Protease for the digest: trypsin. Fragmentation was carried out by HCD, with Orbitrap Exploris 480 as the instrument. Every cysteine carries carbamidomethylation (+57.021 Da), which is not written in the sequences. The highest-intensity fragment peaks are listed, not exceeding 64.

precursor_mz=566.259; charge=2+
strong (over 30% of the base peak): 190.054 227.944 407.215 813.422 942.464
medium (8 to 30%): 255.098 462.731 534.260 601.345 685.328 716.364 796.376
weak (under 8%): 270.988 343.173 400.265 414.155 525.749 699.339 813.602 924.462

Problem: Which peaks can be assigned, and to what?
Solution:
400.265 → y3
601.345 → y5
716.364 → y6
813.422 → y7
407.215 → y7 2+
942.464 → y8
190.054 → b1
699.339 → y6-NH3
924.462 → y8-H2O
462.731 → y8-H2O 2+
255.098 → b2-CH4SO
534.260 → p-CH4SO 2+

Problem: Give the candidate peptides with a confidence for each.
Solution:
  [Acetyl]-M[Oxidation]EPDNSPRK (near certain)

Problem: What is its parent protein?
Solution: Protein phosphatase 1 regulatory subunit 1A (Ppp1r1a, Q9ERT9, Mus musculus), residues 1 to 9 (shared; other genes: 1).

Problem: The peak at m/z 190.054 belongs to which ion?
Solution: The peak at m/z 190.054 is b1: the first residue (M), charge 1+.

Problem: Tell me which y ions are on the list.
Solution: y3, y5, y6, y7 and y8.

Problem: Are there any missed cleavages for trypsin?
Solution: Yes; the enzyme missed 1, after R8.